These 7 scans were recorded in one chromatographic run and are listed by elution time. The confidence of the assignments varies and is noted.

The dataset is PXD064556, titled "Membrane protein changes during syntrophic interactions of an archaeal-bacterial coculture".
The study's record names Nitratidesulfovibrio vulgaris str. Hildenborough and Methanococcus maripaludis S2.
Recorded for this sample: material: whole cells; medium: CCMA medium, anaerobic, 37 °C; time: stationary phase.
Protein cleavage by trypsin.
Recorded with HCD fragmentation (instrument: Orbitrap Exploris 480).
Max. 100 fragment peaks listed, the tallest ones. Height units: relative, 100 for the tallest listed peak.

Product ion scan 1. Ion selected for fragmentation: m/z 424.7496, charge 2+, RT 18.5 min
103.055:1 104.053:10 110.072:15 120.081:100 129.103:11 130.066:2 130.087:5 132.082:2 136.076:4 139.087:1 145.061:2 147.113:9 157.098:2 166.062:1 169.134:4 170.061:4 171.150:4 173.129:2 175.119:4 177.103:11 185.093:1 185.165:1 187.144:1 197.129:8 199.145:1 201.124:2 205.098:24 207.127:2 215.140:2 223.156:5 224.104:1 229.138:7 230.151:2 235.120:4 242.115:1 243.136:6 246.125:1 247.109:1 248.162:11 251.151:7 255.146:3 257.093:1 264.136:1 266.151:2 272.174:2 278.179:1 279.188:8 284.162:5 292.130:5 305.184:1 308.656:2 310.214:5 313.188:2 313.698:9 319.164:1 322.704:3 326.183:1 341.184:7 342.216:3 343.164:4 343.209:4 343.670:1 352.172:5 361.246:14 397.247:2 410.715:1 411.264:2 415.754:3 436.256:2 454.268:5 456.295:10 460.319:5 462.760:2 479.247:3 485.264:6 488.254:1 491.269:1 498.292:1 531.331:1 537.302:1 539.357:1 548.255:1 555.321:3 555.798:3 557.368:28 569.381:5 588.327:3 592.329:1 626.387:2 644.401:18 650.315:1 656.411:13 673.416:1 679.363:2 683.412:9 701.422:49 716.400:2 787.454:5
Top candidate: FGSPVITK [very high]
Fragment ions: imm. F at 120.081 | y1-H2O at 129.103 | y1-NH3 at 130.087 | internal GS at 145.061 | y1 at 147.113 | internal SP-CO at 157.098 | internal PV-CO at 169.134 | a2 at 177.103 | internal SP at 185.093 | internal IT-CO at 187.144 | internal PV at 197.129 | b2 at 205.098 | internal IT at 215.140 | internal GSP-H2O at 224.104 | y2-H2O at 230.151 | internal GSP at 242.115 | y2 at 248.162 | a3 at 264.136 | internal SPV-H2O at 266.151 | y5^2 at 279.188 | internal SPV at 284.162 | b3 at 292.130 | internal PVI at 310.214 | y6-H2O^2 at 313.698 | y6^2 at 322.704 | internal GSPV at 341.184 | y3 at 361.246 | internal SPVI at 397.247 | internal PVIT at 411.264 | y4 at 460.319 | b5 at 488.254 | y5-H2O at 539.357 | y5 at 557.368 | y6-H2O at 626.387 | y6 at 644.401 | y7-H2O at 683.412 | y7 at 701.422

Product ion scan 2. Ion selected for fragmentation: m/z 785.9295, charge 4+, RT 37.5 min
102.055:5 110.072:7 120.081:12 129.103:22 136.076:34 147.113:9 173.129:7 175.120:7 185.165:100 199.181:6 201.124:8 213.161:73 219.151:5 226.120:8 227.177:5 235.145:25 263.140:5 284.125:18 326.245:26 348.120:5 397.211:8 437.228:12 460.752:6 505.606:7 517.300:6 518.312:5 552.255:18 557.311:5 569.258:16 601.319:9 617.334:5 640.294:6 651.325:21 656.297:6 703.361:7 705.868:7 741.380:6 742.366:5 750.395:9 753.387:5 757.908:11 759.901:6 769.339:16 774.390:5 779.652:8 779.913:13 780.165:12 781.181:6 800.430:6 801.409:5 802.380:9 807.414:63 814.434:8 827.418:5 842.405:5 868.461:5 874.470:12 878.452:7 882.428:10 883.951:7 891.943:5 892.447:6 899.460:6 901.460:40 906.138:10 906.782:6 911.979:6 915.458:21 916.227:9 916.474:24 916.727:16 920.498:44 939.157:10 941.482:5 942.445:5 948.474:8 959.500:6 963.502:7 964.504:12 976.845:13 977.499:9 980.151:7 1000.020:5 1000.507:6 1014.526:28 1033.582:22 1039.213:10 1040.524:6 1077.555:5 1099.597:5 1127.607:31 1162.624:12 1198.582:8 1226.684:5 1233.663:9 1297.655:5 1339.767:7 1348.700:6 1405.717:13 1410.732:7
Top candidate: VILVDTTERAQLPADLGDAEILGVVDH[+15.9949]HK [very low]; or VILVDTTERAQLPADLGDAEILGVVDHH[+15.9949]K [very low]
Same sequence; the site is what is uncertain.
Fragment ions, taking the likeliest candidate: imm. E at 102.055 | imm. H at 110.072 | y1-H2O at 129.103 | y1 at 147.113 | a2 at 185.165 | internal IL-CO at 199.181 | b2 at 213.161 | internal IL at 227.177 | internal PAD at 284.125 | b3 at 326.245 | internal LPAD at 397.211 | y3 at 437.228 | y8^2 at 460.752 | y9^2 at 517.300 | y4 at 552.255 | internal PADLGD at 569.258 | y17^3 at 601.319 | y11^2 at 617.334 | y5 at 651.325 | y13^2 at 703.361 | y6 at 750.395 | y14^2 at 759.901 | y22^3 at 800.430 | y7 at 807.414 | y17-H2O^2 at 892.447 | y17^2 at 901.460 | y25^3 at 906.138 | y8 at 920.498 | y26^3 at 939.157 | y27^3 at 976.845 | y28^3 at 1014.526 | y9 at 1033.582 | y10 at 1162.624 | b11 at 1226.684 | y11 at 1233.663 | b12 at 1339.767 | y12 at 1348.700 | y13 at 1405.717

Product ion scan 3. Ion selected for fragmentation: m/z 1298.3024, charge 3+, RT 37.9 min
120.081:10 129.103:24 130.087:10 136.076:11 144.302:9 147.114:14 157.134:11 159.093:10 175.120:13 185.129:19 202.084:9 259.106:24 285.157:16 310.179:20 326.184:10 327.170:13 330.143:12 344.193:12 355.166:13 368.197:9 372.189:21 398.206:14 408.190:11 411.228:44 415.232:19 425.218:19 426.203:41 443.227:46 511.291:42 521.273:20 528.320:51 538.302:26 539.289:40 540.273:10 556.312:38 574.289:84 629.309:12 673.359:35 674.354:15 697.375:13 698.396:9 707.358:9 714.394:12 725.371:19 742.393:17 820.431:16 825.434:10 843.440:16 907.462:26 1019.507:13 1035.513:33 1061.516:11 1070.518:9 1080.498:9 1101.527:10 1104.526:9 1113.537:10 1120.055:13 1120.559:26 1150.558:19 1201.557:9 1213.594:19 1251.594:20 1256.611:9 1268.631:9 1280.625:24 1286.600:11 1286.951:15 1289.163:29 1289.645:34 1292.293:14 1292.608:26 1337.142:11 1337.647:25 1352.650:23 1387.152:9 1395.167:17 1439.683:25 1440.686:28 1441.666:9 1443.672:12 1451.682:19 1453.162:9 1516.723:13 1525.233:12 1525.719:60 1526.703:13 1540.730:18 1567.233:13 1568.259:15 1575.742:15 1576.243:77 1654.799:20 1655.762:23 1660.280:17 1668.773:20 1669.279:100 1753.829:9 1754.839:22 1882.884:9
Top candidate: LASNGIWTFNDTFADKTQQVN[+0.9840]TSTTDQSFVYTYK [low]; or LASNGIWTFNDTFADKTQQVNTSTTDQSFVYTYK with an M+1 precursor [very low]; or LASNGIWTFNDTFADKTQQ[+0.9840]VNTSTTDQSFVYTYK [very low]
Deamidation and a 13C precursor both add about 1 Da.
Fragment ions, taking the likeliest candidate: imm. F at 120.081 | y1-H2O at 129.103 | y1-NH3 at 130.087 | imm. Y at 136.076 | y1 at 147.114 | a2 at 157.134 | imm. W at 159.093 | b2 at 185.129 | internal SN at 202.084 | internal SNG at 259.106 | internal NGI at 285.157 | y2 at 310.179 | internal ASNG at 330.143 | b4-H2O at 368.197 | internal SNGI at 372.189 | y3 at 411.228 | a5 at 415.232 | b5-H2O at 425.218 | b5-NH3 at 426.203 | b5 at 443.227 | a6 at 528.320 | b6-H2O at 538.302 | b6-NH3 at 539.289 | b6 at 556.312 | y4 at 574.289 | y5 at 673.359 | b7-NH3 at 725.371 | b7 at 742.393 | y6 at 820.431 | b8-H2O at 825.434 | b8 at 843.440 | y7 at 907.462 | y8 at 1035.513 | b19-NH3^2 at 1061.516 | y19^2 at 1120.559 | y9 at 1150.558 | b11-H2O at 1201.557 | y21^2 at 1213.594 | y10 at 1251.594 | precursor-H2O^3 at 1292.293 | precursor-NH3^3 at 1292.608 | y23^2 at 1337.647 | y11 at 1352.650 | y24^2 at 1395.167 | y12 at 1439.683 | y12 isotope at 1440.686 | y25-NH3^2 at 1443.672 | y26-H2O^2 at 1516.723 | y26^2 at 1525.719 | y13 at 1540.730 | y27-H2O^2 at 1567.233 | y27^2 at 1576.243 | y14 at 1655.762 | b30^2 at 1660.280 | y28^2 at 1669.279 | y15 at 1754.839 | b17 at 1882.884

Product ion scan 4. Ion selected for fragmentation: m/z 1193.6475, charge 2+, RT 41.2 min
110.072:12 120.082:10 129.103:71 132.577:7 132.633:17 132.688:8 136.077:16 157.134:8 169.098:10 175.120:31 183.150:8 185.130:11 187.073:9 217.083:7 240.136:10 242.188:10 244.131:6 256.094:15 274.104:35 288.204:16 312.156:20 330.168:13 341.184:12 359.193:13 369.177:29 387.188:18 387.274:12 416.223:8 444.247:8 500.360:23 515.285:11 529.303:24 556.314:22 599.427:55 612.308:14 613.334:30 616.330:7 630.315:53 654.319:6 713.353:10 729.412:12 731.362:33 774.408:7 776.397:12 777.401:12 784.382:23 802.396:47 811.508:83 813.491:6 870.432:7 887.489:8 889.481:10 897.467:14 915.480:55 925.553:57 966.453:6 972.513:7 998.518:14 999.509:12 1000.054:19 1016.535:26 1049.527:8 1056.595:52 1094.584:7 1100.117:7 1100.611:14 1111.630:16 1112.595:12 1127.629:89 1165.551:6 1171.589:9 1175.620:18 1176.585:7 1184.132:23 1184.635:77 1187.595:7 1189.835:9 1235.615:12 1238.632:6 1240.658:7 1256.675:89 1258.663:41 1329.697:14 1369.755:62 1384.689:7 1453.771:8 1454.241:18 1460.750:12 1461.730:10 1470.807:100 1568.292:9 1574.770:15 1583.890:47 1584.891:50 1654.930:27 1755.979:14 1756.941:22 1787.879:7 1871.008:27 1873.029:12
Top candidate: GESLKDTALTLEAMNPDVLVIR with an M+1 precursor [very high]
Fragment ions: internal AL-CO at 157.134 | y1 at 175.120 | internal AL at 185.130 | b2 at 187.073 | internal ES at 217.083 | internal LK at 242.188 | internal KD at 244.131 | b3-H2O at 256.094 | b3 at 274.104 | y2 at 288.204 | internal PDV at 312.156 | internal ESL at 330.168 | a4 at 359.193 | b4-H2O at 369.177 | b4 at 387.188 | y3 at 387.274 | internal SLKD at 444.247 | y4 at 500.360 | b5 at 515.285 | y5 at 599.427 | b6-H2O at 612.308 | b6 at 630.315 | b7-H2O at 713.353 | b7 at 731.362 | a8 at 774.408 | b8-H2O at 784.382 | b8 at 802.396 | y7 at 811.508 | a9 at 887.489 | b9-H2O at 897.467 | b9 at 915.480 | y8 at 925.553 | b10-H2O at 998.518 | b10-NH3 at 999.509 | y18^2 at 1000.054 | b10 at 1016.535 | y9 at 1056.595 | y20^2 at 1100.117 | y20^2 isotope at 1100.611 | b11-NH3 at 1112.595 | y10 at 1127.629 | precursor-H2O^2 at 1184.132 | precursor-NH3^2 at 1184.635 | b12-H2O at 1240.658 | y11 at 1256.675 | b12 at 1258.663 | b13 at 1329.697 | y12 at 1369.755 | y13-NH3 at 1453.771 | b14 at 1460.750 | y13 at 1470.807 | b15 at 1574.770 | y14 at 1583.890 | y14 isotope at 1584.891 | y15 at 1654.930 | y16 at 1755.979 | y17 at 1871.008

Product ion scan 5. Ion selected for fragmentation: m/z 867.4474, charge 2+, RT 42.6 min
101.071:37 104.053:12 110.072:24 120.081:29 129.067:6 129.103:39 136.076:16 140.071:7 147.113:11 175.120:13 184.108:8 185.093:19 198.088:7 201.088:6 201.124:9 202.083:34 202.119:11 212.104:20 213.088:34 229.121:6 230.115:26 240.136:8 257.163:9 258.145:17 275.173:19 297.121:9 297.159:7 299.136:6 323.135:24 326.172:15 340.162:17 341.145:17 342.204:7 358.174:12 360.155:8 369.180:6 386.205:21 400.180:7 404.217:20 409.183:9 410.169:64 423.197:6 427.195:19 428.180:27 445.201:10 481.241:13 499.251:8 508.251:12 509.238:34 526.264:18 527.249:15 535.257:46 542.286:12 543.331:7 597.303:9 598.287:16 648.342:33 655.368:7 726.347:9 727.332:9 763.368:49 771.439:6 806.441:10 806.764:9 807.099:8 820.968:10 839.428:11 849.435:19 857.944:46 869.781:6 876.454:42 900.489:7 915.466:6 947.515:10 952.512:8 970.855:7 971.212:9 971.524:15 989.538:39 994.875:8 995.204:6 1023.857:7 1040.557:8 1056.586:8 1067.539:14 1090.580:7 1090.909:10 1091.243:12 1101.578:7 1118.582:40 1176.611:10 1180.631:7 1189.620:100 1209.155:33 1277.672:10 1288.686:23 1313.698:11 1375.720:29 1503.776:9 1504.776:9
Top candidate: QTQSVAELIDIMEQK with an M+1 precursor [very high]
Fragment ions: a1 at 101.071 | imm. M at 104.053 | y1-H2O at 129.103 | y1 at 147.113 | internal AE at 201.088 | internal ID-CO at 201.124 | a2 at 202.119 | b2-H2O at 212.104 | b2-NH3 at 213.088 | internal ID at 229.121 | b2 at 230.115 | y2-H2O at 257.163 | y2-NH3 at 258.145 | y2 at 275.173 | b3-H2O at 340.162 | b3-NH3 at 341.145 | internal LID at 342.204 | b3 at 358.174 | y3-H2O at 386.205 | y3 at 404.217 | b4-H2O at 427.195 | b4-NH3 at 428.180 | b5-H2O at 526.264 | b5-NH3 at 527.249 | y4 at 535.257 | b6-H2O at 597.303 | b6-NH3 at 598.287 | y5 at 648.342 | b7-H2O at 726.347 | b7-NH3 at 727.332 | y6 at 763.368 | b8-H2O at 839.428 | precursor-H2O^2 at 857.944 | y7 at 876.454 | b9-H2O at 952.512 | y8-H2O at 971.524 | y8 at 989.538 | b10-H2O at 1067.539 | y9 at 1118.582 | b11-H2O at 1180.631 | y10 at 1189.620 | y11 at 1288.686 | y12 at 1375.720 | y13 at 1503.776 | y13 isotope at 1504.776

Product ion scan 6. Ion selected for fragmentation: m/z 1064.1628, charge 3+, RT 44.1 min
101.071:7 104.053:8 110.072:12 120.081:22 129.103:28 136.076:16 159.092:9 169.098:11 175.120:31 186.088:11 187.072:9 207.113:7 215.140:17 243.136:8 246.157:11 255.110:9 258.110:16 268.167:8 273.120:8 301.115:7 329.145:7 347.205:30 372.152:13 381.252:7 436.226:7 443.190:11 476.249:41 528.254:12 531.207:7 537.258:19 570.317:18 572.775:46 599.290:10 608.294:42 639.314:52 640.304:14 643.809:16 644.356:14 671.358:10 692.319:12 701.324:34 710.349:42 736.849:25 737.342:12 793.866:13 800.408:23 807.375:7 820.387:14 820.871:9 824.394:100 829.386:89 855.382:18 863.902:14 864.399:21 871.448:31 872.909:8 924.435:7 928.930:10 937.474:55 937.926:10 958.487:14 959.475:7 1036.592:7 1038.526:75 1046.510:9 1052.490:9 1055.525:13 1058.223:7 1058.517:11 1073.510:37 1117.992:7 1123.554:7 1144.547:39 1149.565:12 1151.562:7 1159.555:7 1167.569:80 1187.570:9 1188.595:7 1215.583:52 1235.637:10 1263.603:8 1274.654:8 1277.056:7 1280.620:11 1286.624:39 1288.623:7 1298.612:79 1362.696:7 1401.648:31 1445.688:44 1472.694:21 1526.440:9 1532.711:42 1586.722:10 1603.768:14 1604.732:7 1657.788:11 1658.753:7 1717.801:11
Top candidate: RVGAWTEASDAAADANASFMETLNAYETAR with an M+1 precursor [very high]
Fragment ions: imm. M at 104.053 | imm. F at 120.081 | imm. Y at 136.076 | imm. W at 159.092 | y1 at 175.120 | internal AN at 186.088 | internal DA at 187.072 | internal TL at 215.140 | y2 at 246.157 | internal NAS-H2O at 255.110 | internal DAA at 258.110 | internal NAS at 273.120 | internal DAN at 301.115 | internal DAAA at 329.145 | y3 at 347.205 | internal ADAN at 372.152 | b8^2 at 436.226 | y4 at 476.249 | b10-H2O^2 at 528.254 | b10^2 at 537.258 | b5 at 570.317 | b11^2 at 572.775 | b12-H2O^2 at 599.290 | b12^2 at 608.294 | y5 at 639.314 | b13^2 at 643.809 | b6 at 671.358 | b14-H2O^2 at 692.319 | b14^2 at 701.324 | y6 at 710.349 | b15^2 at 736.849 | b16^2 at 793.866 | b7 at 800.408 | y7-NH3 at 807.375 | b17-H2O^2 at 820.387 | b17-NH3^2 at 820.871 | y7 at 824.394 | b17^2 at 829.386 | b18-H2O^2 at 863.902 | b18-NH3^2 at 864.399 | b8 at 871.448 | b18^2 at 872.909 | y8 at 937.474 | b19-NH3^2 at 937.926 | b9 at 958.487 | y9 at 1038.526 | b10 at 1073.510 | b22-H2O^2 at 1117.992 | b11 at 1144.547 | y10-H2O at 1149.565 | y10 at 1167.569 | b12 at 1215.583 | b13 at 1286.624 | y11 at 1298.612 | b14 at 1401.648 | y12 at 1445.688 | b15 at 1472.694 | y13 at 1532.711 | b16 at 1586.722 | y14 at 1603.768 | b17 at 1657.788 | y15 at 1717.801

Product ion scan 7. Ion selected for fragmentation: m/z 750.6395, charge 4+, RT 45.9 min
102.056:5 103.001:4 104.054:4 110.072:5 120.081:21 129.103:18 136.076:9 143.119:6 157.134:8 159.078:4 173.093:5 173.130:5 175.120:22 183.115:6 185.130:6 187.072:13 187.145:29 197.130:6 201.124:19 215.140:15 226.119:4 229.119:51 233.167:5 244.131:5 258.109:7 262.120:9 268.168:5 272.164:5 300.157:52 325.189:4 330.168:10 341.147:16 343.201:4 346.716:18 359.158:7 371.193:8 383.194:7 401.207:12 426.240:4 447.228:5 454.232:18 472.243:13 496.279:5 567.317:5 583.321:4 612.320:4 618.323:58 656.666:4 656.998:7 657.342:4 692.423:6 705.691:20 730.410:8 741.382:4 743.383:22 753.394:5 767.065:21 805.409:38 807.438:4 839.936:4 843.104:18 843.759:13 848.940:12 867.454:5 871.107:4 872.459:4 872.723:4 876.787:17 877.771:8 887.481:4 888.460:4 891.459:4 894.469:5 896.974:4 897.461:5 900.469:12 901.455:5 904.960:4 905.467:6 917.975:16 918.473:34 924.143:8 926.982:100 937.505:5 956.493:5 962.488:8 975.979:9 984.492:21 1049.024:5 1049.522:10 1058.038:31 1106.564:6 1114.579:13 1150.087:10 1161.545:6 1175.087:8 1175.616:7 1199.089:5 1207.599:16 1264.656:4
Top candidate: IDAATLDALFDPSYYLRHEDTIFRR with an M+1 precursor [very high]
Fragment ions: imm. E at 102.056 | imm. H at 110.072 | imm. F at 120.081 | imm. Y at 136.076 | internal AL-CO at 157.134 | internal DA-CO at 159.078 | internal AT at 173.093 | y1 at 175.120 | internal AL at 185.130 | internal DA at 187.072 | internal TL-CO at 187.145 | internal TL-H2O at 197.130 | a2 at 201.124 | internal TL at 215.140 | internal AAT-H2O at 226.119 | b2 at 229.119 | internal AAT at 244.131 | internal DAA at 258.109 | a3 at 272.164 | b3 at 300.157 | internal TLD at 330.168 | a4 at 343.201 | y5^2 at 346.716 | internal DAAT at 359.158 | b4 at 371.193 | internal ATLD at 401.207 | internal DALF at 447.228 | b5-H2O at 454.232 | b5 at 472.243 | b6-H2O at 567.317 | y14^3 at 618.323 | y15^3 at 656.666 | y15^3 isotope at 656.998 | y5 at 692.423 | y16^3 at 705.691 | y17^3 at 743.383 | y11^2 at 753.394 | y18^3 at 767.065 | y19^3 at 805.409 | y6 at 807.438 | y20^3 at 843.104 | y21^3 at 876.787 | y22^3 at 900.469 | y14-H2O^2 at 917.975 | y7-H2O at 918.473 | y23^3 at 924.143 | y14^2 at 926.982 | y24^3 at 962.488 | y15-NH3^2 at 975.979 | y15^2 at 984.492 | y16-H2O^2 at 1049.024 | y16-NH3^2 at 1049.522 | y16^2 at 1058.038 | y17^2 at 1114.579 | y18^2 at 1150.087 | y19-NH3^2 at 1199.089 | y19^2 at 1207.599